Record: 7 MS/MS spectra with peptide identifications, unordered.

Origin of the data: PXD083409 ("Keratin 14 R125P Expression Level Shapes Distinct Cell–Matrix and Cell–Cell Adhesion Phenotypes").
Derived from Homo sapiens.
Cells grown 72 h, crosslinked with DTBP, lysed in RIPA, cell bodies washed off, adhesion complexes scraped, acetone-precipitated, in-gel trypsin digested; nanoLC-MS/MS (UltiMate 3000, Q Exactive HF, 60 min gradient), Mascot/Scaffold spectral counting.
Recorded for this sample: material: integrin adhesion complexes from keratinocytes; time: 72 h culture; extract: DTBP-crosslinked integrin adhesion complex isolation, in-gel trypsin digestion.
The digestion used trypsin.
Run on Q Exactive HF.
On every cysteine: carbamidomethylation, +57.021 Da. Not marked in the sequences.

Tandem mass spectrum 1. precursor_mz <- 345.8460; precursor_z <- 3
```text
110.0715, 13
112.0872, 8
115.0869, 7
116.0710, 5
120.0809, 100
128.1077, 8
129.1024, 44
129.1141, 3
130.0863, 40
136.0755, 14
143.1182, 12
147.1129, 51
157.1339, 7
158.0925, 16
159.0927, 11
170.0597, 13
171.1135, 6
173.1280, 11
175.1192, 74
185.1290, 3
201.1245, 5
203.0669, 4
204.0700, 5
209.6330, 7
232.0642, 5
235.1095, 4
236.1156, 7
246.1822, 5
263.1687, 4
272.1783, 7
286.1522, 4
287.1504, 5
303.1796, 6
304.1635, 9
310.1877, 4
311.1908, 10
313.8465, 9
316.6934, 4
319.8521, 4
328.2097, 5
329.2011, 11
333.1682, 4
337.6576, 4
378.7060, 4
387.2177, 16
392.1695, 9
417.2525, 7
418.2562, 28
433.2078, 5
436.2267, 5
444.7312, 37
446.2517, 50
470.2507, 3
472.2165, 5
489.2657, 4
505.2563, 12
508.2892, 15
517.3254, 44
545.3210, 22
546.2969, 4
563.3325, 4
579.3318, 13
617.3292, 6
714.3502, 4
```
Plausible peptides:
- FDRAELER [0.99]
Explained intensity: 35% | Backbone bonds with an ion: 7 of 7
Peak assignments: y1 175.1192, y2 304.1635, y3 417.2525, y4 546.2969, y5 617.3292, y6 2+ 387.2177, y7 2+ 444.7312, y1-NH3 158.0925, y2-H2O 286.1522, y6-NH3 2+ 378.7060, y7-NH3 2+ 436.2267, b6-H2O 714.3502, a2 235.1095, int(DRAE) 472.2165, imm(R-NH3) 112.0872, imm(F) 120.0809, imm(R) 129.1141

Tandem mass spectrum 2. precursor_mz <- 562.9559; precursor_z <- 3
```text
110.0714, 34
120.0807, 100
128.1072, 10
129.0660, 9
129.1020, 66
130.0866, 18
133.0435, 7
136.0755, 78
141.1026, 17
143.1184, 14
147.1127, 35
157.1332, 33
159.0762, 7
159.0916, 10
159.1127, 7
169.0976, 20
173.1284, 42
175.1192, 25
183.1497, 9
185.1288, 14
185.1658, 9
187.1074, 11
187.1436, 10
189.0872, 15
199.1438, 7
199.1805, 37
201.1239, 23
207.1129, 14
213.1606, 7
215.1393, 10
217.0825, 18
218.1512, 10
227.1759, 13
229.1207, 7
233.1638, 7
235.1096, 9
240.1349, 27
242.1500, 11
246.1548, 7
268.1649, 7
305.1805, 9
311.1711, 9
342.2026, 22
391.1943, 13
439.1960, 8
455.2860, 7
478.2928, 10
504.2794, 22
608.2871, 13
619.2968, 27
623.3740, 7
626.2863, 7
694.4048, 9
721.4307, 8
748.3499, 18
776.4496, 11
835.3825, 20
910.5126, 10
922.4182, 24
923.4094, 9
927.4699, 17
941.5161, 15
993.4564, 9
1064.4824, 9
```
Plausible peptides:
- LLDLPAAASSEDIERS [0.99]
Explained intensity: 25% | Backbone bonds with an ion: 11 of 15
Peak assignments: y3 391.1943, y4 504.2794, y5 619.2968, y6 748.3499, y7 835.3825, y8 922.4182, y9 993.4564, y10 1064.4824, b2 227.1759, b3 342.2026, b4 455.2860, b6 623.3740, b7 694.4048, y12-NH3 2+ 608.2871, a2 199.1805, int(PAA) 240.1349, int(PAAA) 311.1711

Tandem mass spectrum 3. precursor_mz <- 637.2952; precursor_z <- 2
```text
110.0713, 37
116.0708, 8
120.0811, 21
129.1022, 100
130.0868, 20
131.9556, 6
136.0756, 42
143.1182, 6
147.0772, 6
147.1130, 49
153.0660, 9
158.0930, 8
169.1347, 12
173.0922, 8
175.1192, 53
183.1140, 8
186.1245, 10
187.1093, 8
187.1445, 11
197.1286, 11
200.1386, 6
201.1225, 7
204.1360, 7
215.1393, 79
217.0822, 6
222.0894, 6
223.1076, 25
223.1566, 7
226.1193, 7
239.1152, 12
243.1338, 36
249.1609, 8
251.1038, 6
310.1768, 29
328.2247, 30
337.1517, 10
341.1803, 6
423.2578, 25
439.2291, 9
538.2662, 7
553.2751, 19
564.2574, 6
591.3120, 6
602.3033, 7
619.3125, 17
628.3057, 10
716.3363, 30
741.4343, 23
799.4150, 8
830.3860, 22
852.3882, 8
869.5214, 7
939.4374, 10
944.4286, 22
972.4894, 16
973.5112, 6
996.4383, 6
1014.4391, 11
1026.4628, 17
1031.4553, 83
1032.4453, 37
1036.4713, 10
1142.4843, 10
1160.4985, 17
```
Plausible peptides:
- LESNNYNTYR [0.99]
Explained intensity: 38% | Backbone bonds with an ion: 8 of 9
Peak assignments: y1 175.1192, y3 439.2291, y4 553.2751, y5 716.3363, y6 830.3860, y7 944.4286, y8 1031.4553, y9 1160.4985, b2 243.1338, y1-NH3 158.0930, y8-NH3 1014.4391, y9-H2O 1142.4843, a2 215.1393, imm(Y) 136.0756

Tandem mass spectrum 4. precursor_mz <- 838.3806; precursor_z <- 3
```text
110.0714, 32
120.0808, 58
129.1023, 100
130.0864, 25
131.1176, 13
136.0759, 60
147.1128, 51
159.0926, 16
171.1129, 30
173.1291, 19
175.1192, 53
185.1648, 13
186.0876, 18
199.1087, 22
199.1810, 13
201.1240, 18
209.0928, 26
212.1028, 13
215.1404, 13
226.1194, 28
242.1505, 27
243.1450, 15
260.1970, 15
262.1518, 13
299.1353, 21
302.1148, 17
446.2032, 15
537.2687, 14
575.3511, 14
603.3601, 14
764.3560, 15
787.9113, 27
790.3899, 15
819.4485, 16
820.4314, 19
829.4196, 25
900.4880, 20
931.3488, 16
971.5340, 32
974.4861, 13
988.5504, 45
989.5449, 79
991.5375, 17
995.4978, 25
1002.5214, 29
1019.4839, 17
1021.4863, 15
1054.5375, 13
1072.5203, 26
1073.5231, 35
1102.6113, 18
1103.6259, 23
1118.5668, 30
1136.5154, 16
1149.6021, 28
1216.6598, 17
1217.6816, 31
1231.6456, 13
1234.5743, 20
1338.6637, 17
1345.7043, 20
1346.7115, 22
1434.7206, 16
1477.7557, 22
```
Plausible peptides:
- NKNDDDNDIMETLCKNDFALK [0.90]
Explained intensity: 21% | Backbone bonds with an ion: 5 of 20
Peak assignments: y1 147.1128, y2 260.1970, y8 995.4978, y11 1338.6637, b2 243.1450, y1-H2O 129.1023, y1-NH3 130.0864, b2-NH3 226.1194, imm(F) 120.0808

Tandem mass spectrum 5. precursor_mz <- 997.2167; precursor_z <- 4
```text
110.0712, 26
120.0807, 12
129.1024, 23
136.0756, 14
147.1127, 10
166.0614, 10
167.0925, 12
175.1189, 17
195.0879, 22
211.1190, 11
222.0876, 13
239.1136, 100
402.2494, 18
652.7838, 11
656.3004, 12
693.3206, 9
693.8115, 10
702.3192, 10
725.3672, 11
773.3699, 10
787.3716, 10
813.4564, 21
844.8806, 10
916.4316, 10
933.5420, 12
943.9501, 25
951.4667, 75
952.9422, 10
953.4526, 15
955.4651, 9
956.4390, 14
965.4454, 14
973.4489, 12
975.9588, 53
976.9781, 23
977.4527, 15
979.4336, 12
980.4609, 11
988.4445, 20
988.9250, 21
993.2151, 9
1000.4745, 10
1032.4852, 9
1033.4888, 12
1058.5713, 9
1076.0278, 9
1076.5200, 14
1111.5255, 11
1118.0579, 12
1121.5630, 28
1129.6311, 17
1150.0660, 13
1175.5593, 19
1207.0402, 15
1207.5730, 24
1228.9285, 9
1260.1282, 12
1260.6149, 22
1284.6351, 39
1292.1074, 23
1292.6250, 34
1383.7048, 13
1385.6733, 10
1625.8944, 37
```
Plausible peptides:
- THSDSKPYGPM(ox)SVGLDFSLPGM(ox)EHVYGIPEHADNLR [0.99]
Explained intensity: 51% | Backbone bonds with an ion: 18 of 35
Peak assignments: y1 175.1189, y3 402.2494, y6 725.3672, y8 951.4667, y10 1121.5630, y11 1284.6351, y12 1383.7048, y17 2+ 975.9588, y18 2+ 1032.4852, y19 2+ 1076.0278, y23 2+ 1292.1074, b2 239.1136, b6 656.3004, b8 916.4316, b9 973.4489, b12 2+ 652.7838, b13 2+ 702.3192, b15 2+ 787.3716, b16 2+ 844.8806, y23-CH4SO 2+ 1260.1282, b13-H2O 2+ 693.3206, b13-NH3 2+ 693.8115, b18-H2O 2+ 952.9422, a2 211.1190, imm(H) 110.0712, imm(F) 120.0807, imm(Y) 136.0756, y19 2+ 13C 1076.5200

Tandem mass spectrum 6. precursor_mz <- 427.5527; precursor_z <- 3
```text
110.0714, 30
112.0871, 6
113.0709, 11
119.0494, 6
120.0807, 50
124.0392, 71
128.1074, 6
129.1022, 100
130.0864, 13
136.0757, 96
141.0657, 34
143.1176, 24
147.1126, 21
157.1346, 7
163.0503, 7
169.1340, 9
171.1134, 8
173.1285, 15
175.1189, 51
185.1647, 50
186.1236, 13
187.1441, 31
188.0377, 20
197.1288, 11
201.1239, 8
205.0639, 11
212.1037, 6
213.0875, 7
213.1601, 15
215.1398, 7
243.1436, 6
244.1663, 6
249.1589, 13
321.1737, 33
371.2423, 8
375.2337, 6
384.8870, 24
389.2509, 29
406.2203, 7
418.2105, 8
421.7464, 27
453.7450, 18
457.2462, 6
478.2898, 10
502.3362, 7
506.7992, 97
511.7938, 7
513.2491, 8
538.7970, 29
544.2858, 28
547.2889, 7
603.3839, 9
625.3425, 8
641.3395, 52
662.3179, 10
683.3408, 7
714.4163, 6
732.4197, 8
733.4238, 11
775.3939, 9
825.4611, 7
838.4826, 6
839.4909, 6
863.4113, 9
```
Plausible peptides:
- GM(ox)GLSLM(ox)RLDR [0.90]
Explained intensity: 22% | Backbone bonds with an ion: 3 of 10
Peak assignments: y1 175.1189, y7 2+ 453.7450, y9 2+ 538.7970, b2 205.0639, y7-CH4SO 2+ 421.7464, y9-CH4SO 2+ 506.7992, b2-CH4SO 141.0657, prec-CH4SO 3+ 406.2203, imm(R-NH3) 112.0871

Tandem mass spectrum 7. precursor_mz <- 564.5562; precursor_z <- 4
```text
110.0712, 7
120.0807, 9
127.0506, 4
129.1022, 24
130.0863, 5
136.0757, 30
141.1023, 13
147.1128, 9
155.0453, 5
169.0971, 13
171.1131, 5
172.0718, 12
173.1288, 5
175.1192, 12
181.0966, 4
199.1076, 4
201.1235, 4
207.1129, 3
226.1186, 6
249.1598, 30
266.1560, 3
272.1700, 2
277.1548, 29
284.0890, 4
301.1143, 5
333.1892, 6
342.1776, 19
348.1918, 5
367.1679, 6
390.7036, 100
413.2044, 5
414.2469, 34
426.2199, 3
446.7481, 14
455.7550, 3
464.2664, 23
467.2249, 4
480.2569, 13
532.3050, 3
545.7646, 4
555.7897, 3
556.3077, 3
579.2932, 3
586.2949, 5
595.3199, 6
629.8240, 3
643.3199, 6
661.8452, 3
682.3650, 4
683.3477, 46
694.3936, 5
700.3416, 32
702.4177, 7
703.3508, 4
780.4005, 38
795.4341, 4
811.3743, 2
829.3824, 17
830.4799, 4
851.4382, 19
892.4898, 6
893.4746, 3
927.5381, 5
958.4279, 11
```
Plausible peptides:
- KLERPPETPTVDPTVKYER [0.90]
Explained intensity: 12% | Backbone bonds with an ion: 6 of 18
Peak assignments: y1 175.1192, y3 467.2249, y4 595.3199, y5 694.3936, y6 795.4341, y7 892.4898, y7 2+ 446.7481, b12 2+ 682.3650, imm(Y) 136.0757